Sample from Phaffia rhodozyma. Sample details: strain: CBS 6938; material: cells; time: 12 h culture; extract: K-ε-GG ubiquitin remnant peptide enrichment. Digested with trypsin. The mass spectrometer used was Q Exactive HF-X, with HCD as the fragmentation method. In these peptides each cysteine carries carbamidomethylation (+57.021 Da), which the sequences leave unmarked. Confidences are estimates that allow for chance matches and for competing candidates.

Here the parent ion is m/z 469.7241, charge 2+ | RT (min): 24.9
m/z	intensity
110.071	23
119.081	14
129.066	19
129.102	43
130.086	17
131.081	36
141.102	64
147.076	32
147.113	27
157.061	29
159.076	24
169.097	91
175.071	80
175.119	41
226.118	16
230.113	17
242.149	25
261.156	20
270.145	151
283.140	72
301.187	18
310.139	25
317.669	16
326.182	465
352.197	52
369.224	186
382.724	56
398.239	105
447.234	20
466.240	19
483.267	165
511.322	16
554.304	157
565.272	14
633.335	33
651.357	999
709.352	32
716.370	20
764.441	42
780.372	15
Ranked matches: {"SAM(ox)SVWNK": 0.90}
Chemical formula: C40H63N11O13S; Intensity explained: 8%; Cleavages seen: 5 of 7
Labelled peaks:
129.10 → y1-H2O
130.09 → y1-NH3
131.08 → a2
147.11 → y1
159.08 → b2
261.16 → y2
447.23 → y3
633.34 → y5
716.37 → y6-CH4SO
780.37 → y6
Another precursor seems to contribute: SSLPANPPR, charge 2, m/z 469.76; its peaks: b2 175.07, y1 175.12, y3 369.22, y4 483.27, y5 554.30, y6 651.36, y7 764.44